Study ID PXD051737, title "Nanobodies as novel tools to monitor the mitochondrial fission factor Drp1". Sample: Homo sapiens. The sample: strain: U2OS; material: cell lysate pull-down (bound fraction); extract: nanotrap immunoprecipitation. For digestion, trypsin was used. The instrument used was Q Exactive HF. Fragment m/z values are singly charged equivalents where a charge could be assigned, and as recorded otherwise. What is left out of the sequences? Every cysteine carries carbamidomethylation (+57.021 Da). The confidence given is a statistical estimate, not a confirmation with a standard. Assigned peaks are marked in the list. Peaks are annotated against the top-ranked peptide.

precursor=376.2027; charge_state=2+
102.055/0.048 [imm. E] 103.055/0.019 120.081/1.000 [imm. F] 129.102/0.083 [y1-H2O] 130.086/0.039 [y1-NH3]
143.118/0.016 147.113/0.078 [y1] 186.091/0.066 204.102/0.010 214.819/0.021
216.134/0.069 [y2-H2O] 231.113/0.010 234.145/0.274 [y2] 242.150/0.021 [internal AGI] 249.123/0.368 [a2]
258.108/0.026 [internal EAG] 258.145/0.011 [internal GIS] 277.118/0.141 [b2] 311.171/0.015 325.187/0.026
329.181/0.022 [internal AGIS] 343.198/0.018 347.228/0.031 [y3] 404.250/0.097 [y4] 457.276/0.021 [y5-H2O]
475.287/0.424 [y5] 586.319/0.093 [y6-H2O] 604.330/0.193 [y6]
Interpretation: FEAGISK (confidence 99%)
Formula: C34H54N8O11; Precursor error: -0.5 ppm; Cleavages seen: 6 of 6